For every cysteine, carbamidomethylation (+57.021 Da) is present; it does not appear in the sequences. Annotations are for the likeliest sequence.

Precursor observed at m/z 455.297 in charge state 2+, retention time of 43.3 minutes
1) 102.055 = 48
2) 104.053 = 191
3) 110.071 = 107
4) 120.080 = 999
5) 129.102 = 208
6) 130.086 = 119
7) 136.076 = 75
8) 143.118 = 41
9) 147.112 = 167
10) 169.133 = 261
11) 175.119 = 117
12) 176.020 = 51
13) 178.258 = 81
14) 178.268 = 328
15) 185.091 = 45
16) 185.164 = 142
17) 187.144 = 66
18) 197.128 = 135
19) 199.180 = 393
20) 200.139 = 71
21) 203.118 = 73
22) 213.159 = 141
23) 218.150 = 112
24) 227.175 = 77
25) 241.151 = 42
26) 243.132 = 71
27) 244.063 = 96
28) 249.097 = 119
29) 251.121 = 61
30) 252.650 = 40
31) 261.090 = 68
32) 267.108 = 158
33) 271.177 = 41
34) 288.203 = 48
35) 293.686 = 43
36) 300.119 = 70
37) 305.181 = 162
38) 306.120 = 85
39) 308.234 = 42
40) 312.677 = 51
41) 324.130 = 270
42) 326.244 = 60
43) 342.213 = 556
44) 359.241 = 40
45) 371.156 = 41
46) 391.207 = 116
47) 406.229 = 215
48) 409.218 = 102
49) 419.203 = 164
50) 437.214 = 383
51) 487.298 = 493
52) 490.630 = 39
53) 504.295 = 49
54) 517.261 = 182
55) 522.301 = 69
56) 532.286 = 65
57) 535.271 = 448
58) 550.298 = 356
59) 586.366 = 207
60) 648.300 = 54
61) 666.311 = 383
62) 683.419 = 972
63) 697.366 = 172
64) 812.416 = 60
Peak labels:
| m/z | ion |
|---|---|
| 175.119 | y1 |
| 288.203 | y2 |
| 359.241 | y3 |
| 487.298 | y4 |
| 586.366 | y5 |
| 293.686 | y5^2 |
| 683.419 | y6 |
| 342.213 | y6^2 |
| 227.175 | b2 |
| 271.177 | y2-NH3 |
| 199.180 | a2 |
Candidate sequences:
  ILPVQAIR, almost certain
Formula: C42H76N12O10; Residues the ladder does not order: none

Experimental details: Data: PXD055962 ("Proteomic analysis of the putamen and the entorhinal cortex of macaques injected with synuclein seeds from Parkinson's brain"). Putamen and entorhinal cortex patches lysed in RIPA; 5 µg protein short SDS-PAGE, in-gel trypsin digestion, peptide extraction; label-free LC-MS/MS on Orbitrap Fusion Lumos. Experimental condition: organism: Papio (baboon). Protease for the digest: trypsin. Instrument = Orbitrap Fusion Lumos; fragmentation = HCD.